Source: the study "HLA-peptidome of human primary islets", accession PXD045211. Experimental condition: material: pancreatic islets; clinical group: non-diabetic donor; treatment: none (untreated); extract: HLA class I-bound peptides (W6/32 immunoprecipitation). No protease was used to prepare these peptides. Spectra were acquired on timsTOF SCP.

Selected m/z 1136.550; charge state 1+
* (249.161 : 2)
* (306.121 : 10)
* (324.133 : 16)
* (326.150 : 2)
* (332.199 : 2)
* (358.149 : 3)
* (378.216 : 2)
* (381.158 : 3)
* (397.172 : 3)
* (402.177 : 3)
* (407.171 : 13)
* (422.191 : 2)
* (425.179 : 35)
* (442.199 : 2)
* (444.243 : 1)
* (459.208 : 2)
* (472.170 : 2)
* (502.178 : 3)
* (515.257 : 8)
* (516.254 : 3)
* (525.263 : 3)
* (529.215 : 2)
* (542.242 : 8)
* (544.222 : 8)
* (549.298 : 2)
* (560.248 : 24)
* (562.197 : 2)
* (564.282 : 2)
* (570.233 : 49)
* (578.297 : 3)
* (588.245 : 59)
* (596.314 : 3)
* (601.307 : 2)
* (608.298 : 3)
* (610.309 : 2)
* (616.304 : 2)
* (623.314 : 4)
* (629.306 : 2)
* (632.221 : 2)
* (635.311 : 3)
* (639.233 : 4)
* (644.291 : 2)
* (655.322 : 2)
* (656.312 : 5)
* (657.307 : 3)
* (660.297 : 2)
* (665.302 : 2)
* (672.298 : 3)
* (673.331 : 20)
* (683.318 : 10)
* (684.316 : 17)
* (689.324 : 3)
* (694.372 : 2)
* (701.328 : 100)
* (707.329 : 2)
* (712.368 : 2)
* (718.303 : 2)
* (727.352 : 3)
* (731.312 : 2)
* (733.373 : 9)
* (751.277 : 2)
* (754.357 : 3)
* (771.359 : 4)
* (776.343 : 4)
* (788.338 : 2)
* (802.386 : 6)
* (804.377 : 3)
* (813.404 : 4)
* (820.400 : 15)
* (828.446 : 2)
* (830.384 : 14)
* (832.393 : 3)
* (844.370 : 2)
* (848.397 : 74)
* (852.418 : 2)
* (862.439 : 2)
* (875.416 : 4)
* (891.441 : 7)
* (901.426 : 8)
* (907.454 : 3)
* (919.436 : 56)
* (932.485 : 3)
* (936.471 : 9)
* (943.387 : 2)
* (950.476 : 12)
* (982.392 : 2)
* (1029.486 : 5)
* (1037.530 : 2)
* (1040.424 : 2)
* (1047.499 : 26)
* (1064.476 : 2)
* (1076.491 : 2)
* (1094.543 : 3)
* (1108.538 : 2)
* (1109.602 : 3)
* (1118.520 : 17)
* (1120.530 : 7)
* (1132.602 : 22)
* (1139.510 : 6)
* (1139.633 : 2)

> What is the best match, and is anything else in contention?
1. GEHTYLFAQA, 0.99

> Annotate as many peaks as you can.
y5 (549.298), y6 (712.368), y8 (950.476), b3 (324.133), b4 (425.179), b5 (588.245), b6 (701.328), b7 (848.397), b8 (919.436), b9 (1047.499), b5-18 (570.233), b6-18 (683.318), b7-18 (830.384), b8-18 (901.426), b9-18 (1029.486), a5 (560.248), a6 (673.331), a7 (820.400), a8 (891.441), precursor-18 (1118.520), internal-LFA (332.199), internal-HTY (402.177), internal-HTYL (515.257), internal-HTYL M+1 (516.254)

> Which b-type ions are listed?
b3, b4, b5, b6, b7, b8 and b9.

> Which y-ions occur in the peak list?
y5, y6 and y8.

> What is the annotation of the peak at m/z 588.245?
Peak m/z 588.245 -> b5: the first 5 residues (GEHTY), charge 1+.